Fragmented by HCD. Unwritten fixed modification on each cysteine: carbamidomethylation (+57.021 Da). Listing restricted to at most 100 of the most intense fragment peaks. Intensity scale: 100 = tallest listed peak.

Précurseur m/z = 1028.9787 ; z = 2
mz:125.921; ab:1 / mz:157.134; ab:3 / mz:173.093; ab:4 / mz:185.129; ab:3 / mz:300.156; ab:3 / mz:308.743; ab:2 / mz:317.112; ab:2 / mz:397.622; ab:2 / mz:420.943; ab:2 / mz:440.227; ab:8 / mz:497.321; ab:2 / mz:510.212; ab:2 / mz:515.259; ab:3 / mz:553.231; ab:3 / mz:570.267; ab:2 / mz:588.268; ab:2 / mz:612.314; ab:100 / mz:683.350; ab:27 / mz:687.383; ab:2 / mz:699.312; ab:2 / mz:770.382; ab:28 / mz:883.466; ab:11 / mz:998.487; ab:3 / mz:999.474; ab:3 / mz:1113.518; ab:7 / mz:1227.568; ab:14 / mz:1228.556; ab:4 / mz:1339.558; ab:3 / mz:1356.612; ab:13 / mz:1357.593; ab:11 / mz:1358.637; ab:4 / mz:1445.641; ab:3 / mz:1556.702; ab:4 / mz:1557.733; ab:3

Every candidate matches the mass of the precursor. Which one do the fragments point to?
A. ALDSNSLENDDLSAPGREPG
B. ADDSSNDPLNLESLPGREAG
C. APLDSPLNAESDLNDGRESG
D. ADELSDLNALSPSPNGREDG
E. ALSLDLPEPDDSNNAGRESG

Option A: ALDSNSLENDDLSAPGREPG. Matched b and y ions by option: 15 for A, 0 for B, 0 for C, 0 for D and 1 for E.

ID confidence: 99%
Matched peaks: {"157.134": "a2", "173.093": "y2", "185.129": "b2", "300.156": "b3", "317.112": "internal DSN", "440.227": "y4-H2O", "515.259": "y5", "588.268": "b6", "612.314": "y6", "683.350": "y7", "770.382": "y8", "883.466": "y9", "998.487": "y10", "1113.518": "y11", "1227.568": "y12", "1356.612": "y13", "1357.593": "b13-NH3", "1445.641": "b14", "1556.702": "y15"}